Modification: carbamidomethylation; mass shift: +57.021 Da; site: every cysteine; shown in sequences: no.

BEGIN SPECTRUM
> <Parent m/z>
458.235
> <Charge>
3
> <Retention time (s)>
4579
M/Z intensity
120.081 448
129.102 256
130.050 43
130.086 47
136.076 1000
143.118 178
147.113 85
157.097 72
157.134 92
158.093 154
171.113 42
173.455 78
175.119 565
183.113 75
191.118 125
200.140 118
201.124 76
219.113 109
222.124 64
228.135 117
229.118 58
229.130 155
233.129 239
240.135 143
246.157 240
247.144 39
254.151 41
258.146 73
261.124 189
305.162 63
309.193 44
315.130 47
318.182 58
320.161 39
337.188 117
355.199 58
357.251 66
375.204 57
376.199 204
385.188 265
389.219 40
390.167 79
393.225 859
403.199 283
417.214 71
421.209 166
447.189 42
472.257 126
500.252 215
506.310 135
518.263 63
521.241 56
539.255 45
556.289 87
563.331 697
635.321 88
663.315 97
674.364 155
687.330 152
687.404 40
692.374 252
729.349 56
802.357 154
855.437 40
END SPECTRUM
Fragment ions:
m/z 175.12: y1
m/z 246.16: y2
m/z 393.23: y3
m/z 506.31: y4
m/z 563.33: y5
m/z 692.37: y6
m/z 855.44: y7
m/z 258.15: b2
m/z 421.21: b3
m/z 518.26: b4
m/z 158.09: y1-NH3
m/z 229.13: y2-NH3
m/z 376.20: y3-NH3
m/z 674.36: y6-H2O
m/z 240.14: b2-H2O
m/z 403.20: b3-H2O
m/z 500.25: b4-H2O
m/z 663.32: b5-H2O
m/z 143.12: internal-GI-CO
m/z 171.11: internal-GI
m/z 191.12: internal-FA-CO
m/z 219.11: internal-FA
m/z 233.13: internal-YP-CO
m/z 261.12: internal-YP
m/z 318.18: internal-GIF
m/z 389.22: internal-KYP
m/z 390.17: internal-PYE
m/z 447.19: internal-PYEG
m/z 120.08: Imm-F
m/z 136.08: Imm-Y
Sequence: EKYPYEGIFAR - confident, 99%
PTMs: none | Chemical formula: C65H93N15O18 | Theoretical neutral mass: 1371.6823 Da | Bonds covered: 9 of 10 | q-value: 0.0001 | Source protein: Autotransporter beta-domain protein (HMPREF0397_1283, D5RDJ8) | Species: Fusobacterium nucleatum | Measured neutral mass: 1371.683 Da

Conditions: Species: Fusobacterium nucleatum subsp. nucleatum ATCC 23726. Conditions of this sample: strain: ATCC 23726; material: cells; genome: NZ_CP028109.1. Cleavage enzyme: trypsin. Instrument: Orbitrap Fusion; fragmentation: HCD.